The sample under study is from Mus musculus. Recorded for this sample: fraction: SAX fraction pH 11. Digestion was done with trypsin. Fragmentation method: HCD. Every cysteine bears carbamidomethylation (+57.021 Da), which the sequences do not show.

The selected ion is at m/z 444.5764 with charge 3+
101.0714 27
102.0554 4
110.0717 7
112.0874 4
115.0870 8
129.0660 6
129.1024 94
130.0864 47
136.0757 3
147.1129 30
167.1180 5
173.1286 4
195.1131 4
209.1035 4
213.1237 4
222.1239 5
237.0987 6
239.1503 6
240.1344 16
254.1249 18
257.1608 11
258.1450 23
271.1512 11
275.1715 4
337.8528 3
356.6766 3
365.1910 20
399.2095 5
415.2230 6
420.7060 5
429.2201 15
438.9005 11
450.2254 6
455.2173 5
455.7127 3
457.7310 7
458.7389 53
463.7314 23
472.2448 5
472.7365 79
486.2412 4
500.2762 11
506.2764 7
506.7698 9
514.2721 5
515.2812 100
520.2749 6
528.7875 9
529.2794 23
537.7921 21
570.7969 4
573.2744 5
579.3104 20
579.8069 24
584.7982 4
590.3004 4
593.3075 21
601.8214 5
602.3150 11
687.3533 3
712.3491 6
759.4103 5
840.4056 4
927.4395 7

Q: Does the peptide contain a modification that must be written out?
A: The answer is no.

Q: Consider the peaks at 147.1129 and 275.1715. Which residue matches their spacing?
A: The residue mass of glutamine (Q) is 128.0586, which matches the gap of 128.0586.

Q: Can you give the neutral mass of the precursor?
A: Multiplying (m/z − 1.00728) by 3 gives a neutral mass of 1330.707 Da.

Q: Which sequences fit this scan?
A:
1. NRAGSSRQSIQK | confident

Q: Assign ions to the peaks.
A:
y1	147.1129
y2	275.1715
b2	271.1512
b4	399.2095
b5	486.2412
b6	573.2744
b7 2+	365.1910
b8 2+	429.2201
b9 2+	472.7365
b10 2+	529.2794
b11 2+	593.3075
y1-H2O	129.1024
y1-NH3	130.0864
y2-H2O	257.1608
y2-NH3	258.1450
b2-NH3	254.1249
b7-NH3	712.3491
b7-NH3 2+	356.6766
b8-NH3	840.4056
b8-NH3 2+	420.7060
b9-NH3	927.4395
b9-H2O 2+	463.7314
b10-H2O 2+	520.2749
b11-NH3 2+	584.7982
p-NH3 3+	438.9005
internal-AG	129.0660
immonium Q	101.0714
immonium R-NH3	112.0874

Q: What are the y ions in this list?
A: y1 and y2.

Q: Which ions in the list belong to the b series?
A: b2, b4, b5, b6, b7, b8, b9, b10 and b11.

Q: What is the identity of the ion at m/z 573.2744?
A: The peak at m/z 573.2744 is the ion b6, which here means the first 6 residues (NRAGSS), charge 1+.

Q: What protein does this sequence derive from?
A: Histone H1.0 (H1-0, P10922), residues 41 to 52; number of other genes with the same peptide: 1.